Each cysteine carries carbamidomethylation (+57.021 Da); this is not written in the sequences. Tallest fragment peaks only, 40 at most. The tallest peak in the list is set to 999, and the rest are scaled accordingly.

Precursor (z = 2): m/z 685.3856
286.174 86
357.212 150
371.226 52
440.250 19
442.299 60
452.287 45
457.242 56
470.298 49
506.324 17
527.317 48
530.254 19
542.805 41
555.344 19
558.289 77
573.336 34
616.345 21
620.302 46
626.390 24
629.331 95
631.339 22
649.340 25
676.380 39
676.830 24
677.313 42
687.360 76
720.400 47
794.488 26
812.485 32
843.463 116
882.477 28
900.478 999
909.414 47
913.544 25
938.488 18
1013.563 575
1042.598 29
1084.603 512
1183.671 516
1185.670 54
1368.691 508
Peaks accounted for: {"y3": 457.242, "y4": 558.289, "y5": 629.331, "y6": 843.463, "y7": 900.478, "y8": 1013.563, "y9": 1084.603, "y9++": 542.805, "y10": 1183.671, "b3": 286.174, "b4": 357.212, "b5": 470.298, "b6": 527.317, "b7++": 371.226, "b8": 812.485, "b9": 913.544, "y7-H2O": 882.477, "b5-H2O": 452.287, "b8-H2O": 794.488, "b10-H2O": 1042.598, "a5": 442.299, "precursor-H2O++": 676.380}
Shortlist:
  SVVALGK[hydroxyisobutyryl]ATFYK, 0.90
Modified residues: hydroxyisobutyrylation on K7 | Elemental formula: C65H104N14O18 | Mass error: -6.3 ppm | Explained intensity: 78% | Bonds covered: 8 of 11 | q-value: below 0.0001 | Precursor neutral mass: 1368.757 Da

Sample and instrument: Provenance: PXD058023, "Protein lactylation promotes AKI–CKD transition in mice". Sample species: Mus musculus. Conditions of this sample: material: kidney. The protease used was trypsin. Recorded on timsTOF Pro. The software merged each recognised isotope cluster into one peak at charge 1.